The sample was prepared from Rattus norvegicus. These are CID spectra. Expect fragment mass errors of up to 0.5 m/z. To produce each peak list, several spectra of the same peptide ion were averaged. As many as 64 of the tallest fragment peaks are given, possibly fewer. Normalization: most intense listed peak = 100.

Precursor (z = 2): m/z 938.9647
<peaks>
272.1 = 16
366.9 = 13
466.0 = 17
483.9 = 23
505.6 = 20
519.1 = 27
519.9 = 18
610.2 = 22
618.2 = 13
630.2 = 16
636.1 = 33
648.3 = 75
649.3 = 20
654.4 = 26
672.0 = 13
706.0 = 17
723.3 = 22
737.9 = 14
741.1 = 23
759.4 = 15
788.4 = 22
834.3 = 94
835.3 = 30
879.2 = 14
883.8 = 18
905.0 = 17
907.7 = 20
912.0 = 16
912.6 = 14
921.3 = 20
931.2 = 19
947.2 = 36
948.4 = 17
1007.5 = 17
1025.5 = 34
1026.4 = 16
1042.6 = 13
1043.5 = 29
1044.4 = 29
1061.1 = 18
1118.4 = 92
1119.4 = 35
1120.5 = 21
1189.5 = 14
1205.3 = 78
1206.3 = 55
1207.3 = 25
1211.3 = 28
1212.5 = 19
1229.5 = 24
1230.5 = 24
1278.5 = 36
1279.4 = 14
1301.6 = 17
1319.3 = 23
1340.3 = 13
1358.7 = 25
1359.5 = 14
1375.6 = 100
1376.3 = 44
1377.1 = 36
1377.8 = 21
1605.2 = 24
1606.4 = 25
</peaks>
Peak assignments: 272.1: y_2, 519.1: y_4, 648.3: y_5, 834.3: y_6, 947.2: y_7, 1118.4: y_9, 1205.3: y_10, 1375.6: y_12, 737.9: y_13^2+, 759.4: b_8, 1043.5: b_11, 1229.5: b_12, 1358.7: b_13, 630.2: y_5-H2O, 1301.6: y_11-NH3, 654.4: b_7-H2O, 1025.5: b_11-H2O, 788.4: y_14^2+ or a_9, 649.3: y_5 iso1, 835.3: y_6 iso1, 1026.4: b_11-H2O iso1, 1119.4: y_9 iso1, 1206.3: y_10 iso1, 1359.5: b_13 iso1
Candidate: SLTTVGLSGNLWEC(cam)SPR
ID confidence: high, 99%
Modified residues: carbamidomethylation on C14 | Calculated monoisotopic mass: 1875.9149 Da | From protein: Leucine-rich repeat transmembrane neuronal protein 2 (Lrrtm2, D4A7P2) | Protein positions: 302-318 | Residues the ladder does not order: S1-T4, G6-L7, G9-N10, C14-S15, P16-R17